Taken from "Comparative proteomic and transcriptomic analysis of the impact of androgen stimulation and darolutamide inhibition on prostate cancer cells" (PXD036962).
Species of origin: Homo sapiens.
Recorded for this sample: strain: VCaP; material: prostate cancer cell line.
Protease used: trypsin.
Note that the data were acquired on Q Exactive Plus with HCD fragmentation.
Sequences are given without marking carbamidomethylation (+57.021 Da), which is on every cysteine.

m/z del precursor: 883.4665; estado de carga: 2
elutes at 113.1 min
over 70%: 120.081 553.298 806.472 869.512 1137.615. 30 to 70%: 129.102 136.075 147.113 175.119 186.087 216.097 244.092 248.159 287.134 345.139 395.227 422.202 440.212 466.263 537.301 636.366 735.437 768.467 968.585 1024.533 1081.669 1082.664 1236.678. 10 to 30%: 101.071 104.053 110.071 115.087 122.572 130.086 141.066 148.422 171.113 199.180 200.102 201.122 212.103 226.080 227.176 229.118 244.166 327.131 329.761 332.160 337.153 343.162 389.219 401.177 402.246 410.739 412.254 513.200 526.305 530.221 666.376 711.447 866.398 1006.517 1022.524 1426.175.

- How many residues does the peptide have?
  The peptide is 16 residues long.

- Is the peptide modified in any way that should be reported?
  Yes, it is modified: dioxidation on W8.

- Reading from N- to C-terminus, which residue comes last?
  Lysine, K.

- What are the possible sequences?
  #1 ANTNEVLW(+31.99)AVVAAFTK, probability 0.90

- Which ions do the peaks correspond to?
  120.081  immonium F
1137.615  y10
806.472  y8
186.087  b2
537.301  y5
147.113  y1
129.102  y1-H2O
395.227  y3
466.263  y4
636.366  y6
735.437  y7
1236.678  y11
345.139  internal TNE
287.134  b3
1024.533  y9
248.159  y2
130.086  y1-NH3
327.131  internal TNE-H2O
343.162  internal NEV
401.177  b4
513.200  b5-NH3
530.221  b5
1006.517  y9-H2O
389.219  internal VAAF